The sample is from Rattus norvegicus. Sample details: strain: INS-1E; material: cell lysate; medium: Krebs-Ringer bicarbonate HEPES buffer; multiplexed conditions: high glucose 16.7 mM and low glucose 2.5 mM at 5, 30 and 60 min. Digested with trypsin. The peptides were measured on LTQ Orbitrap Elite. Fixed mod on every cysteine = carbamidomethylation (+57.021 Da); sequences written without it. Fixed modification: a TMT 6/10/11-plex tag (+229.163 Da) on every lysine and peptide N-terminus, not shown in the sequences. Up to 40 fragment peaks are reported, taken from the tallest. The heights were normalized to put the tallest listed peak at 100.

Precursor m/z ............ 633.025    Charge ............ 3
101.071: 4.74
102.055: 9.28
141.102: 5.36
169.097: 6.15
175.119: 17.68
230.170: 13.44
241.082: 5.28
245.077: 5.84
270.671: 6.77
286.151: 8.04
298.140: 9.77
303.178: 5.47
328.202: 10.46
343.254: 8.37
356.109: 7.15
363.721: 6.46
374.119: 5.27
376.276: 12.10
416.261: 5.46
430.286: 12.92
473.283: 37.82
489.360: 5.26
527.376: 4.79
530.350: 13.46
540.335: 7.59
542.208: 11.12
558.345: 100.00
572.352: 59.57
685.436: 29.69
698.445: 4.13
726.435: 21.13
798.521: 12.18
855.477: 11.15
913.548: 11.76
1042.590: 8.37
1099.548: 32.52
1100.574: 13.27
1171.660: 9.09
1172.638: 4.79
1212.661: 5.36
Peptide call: LSQPAEEDLIVGLQR - 0.99
Formula: C80[13C]4H142N21[15N]O27
Calculated monoisotopic mass: 1896.0519 Da
Explained intensity: 85%
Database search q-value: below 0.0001
Protein match: Protein deacetylase HDAC6 (Hdac6, A0A1L5YJQ7)
Protein's organism: Rattus norvegicus
Labelled peaks: 558.35 (b3), 572.35 (y5), 473.28 (y4), 1099.55 (b8), 685.44 (y6), 726.44 (b5), 175.12 (y1), 530.35 (a3), 230.17 (cleaved tag), 430.29 (b2), 798.52 (y7), 913.55 (y8), 855.48 (b6), 542.21 (internal-PAEED), 298.14 (internal-PAE), 102.06 (imm(E)), 343.25 (b1), 1042.59 (y9), 286.15 (y2-NH3), 540.34 (b3-H2O), 356.11 (internal-EED-H2O), 169.10 (internal-PA), 245.08 (internal-ED), 303.18 (y2), 416.26 (y3), 141.10 (internal-PA-CO), 374.12 (internal-EED), 101.07 (imm(Q)), 698.45 (a5)